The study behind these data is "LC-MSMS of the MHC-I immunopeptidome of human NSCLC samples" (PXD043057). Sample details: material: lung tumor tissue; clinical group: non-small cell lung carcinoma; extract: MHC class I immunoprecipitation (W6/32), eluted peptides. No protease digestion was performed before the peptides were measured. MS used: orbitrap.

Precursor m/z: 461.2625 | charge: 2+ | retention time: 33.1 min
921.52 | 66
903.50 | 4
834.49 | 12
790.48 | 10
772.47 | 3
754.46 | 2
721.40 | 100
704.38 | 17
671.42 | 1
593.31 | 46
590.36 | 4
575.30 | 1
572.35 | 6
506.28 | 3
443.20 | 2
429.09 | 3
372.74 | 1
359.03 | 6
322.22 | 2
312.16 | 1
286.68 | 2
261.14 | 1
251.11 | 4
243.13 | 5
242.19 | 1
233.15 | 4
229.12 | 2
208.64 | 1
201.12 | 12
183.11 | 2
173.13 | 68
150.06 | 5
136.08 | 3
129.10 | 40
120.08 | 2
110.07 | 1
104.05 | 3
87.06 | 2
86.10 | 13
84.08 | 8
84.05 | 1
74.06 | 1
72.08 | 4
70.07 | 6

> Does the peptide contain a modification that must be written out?
Negative.

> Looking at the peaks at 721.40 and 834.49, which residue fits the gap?
Here the gap is 113.09, a match for leucine or isoleucine (L/I) with its residue mass of 113.08.

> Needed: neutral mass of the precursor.
The expression (m/z − 1.00728) × 2 evaluates to 920.510 Da.

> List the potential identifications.
SLKSRVTM 99%

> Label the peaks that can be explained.
Imm-V: 72.08
Imm-T: 74.06
Imm-K-NH3: 84.08
Imm-L/I: 86.10
Imm-M: 104.05
y1: 150.06
a2: 173.13
b2-H2O: 183.11
b2: 201.12
internal LK: 242.19
y2: 251.11
b5²⁺: 286.68
y4: 506.28
b5: 572.35
y5-H2O: 575.30
y5: 593.31
b6: 671.42
y6-NH3: 704.38
y6: 721.40
b7-H2O: 754.46
b7: 772.47
y7: 834.49
prec: 921.52

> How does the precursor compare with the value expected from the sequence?
The m/z calculates to 461.2629, so the error is -1.0 ppm.

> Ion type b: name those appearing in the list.
b2, b5, b6 and b7.